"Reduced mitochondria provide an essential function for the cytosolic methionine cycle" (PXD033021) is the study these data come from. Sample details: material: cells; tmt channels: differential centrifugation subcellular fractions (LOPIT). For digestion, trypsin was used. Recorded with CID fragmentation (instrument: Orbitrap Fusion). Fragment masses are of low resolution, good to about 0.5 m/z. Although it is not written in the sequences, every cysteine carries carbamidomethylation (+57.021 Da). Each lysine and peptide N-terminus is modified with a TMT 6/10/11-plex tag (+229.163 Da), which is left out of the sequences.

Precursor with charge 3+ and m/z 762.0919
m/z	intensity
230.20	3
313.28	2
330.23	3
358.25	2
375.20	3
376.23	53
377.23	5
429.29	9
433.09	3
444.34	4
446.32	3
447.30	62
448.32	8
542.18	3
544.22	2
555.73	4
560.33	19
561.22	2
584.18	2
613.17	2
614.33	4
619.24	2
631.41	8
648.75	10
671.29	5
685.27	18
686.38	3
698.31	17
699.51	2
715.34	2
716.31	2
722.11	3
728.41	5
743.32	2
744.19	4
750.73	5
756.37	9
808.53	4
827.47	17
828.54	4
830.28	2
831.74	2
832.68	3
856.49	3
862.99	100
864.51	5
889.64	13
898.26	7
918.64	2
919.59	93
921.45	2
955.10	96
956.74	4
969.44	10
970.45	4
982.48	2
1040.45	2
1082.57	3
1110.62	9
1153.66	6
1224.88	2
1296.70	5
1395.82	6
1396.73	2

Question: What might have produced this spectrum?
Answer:
  VDGLAAPEGAWVEEALAK (prob. 0.99)

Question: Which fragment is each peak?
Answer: [(862.99, "b15++"), (955.10, "b17++"), (919.59, "b16++"), (447.30, "y2"), (376.23, "y1"), (560.33, "y3"), (685.27, "b5"), (698.31, "b12++"), (889.64, "y6"), (648.75, "b11++"), (969.44, "y17-H2O++"), (1110.62, "b10"), (429.29, "y2-H2O"), (631.41, "y4"), (448.32, "y2 isotope"), (1395.82, "b12"), (1296.70, "b11"), (728.41, "a6"), (377.23, "y1 isotope"), (444.34, "b2"), (555.73, "b10++"), (686.38, "b5 isotope"), (358.25, "y1-H2O"), (561.22, "y3 isotope"), (1396.73, "b12 isotope"), (982.48, "b8")]